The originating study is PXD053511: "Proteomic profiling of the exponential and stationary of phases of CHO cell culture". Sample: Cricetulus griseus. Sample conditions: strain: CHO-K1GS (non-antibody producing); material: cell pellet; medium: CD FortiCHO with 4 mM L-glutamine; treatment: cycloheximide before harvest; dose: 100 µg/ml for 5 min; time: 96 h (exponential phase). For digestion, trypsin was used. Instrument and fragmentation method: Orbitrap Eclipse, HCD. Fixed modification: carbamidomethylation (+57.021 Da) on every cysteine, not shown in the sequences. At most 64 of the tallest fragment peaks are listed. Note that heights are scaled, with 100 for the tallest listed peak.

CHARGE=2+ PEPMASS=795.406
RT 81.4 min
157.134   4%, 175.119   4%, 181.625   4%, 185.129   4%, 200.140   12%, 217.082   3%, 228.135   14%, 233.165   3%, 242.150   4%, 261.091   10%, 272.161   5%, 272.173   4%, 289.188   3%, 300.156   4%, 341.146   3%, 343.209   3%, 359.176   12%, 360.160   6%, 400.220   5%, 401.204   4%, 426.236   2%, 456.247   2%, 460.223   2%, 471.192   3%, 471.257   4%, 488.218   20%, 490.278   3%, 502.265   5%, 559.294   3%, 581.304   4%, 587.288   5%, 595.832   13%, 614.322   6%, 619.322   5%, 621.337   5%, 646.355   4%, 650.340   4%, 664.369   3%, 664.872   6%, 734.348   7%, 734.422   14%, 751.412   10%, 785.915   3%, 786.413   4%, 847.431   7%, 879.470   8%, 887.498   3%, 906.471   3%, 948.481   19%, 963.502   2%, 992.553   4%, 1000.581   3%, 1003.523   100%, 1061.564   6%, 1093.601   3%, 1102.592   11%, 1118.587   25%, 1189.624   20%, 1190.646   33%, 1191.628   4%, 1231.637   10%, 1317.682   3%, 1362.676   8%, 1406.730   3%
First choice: NLMEVPGDLPSYVR - high, 99%
Modifications: none | Chemical formula: C70H112N18O22S | Calculated monoisotopic mass: 1588.7919 Da | Cleavages seen: 8 of 13 | Source protein: Trophoblast glycoprotein (Tpbg, A0A8C2LGN8) | Residues: 81-94 | Order not fixed by the main ion series: N1-L2, G7-D8, P10-V13
Peak labels: {"y9": 1003.52, "b4": 488.22, "y6": 734.42, "b2": 228.14, "a2": 200.14, "b3": 359.18, "y10": 1102.59, "y11": 1231.64, "internal-ME": 261.09, "y12": 1362.68, "internal-MEV": 360.16, "y9++": 502.27, "y5": 621.34, "b5": 587.29, "y1": 175.12, "y8": 906.47, "a5": 559.29, "b4-NH3": 471.19, "a4": 460.22}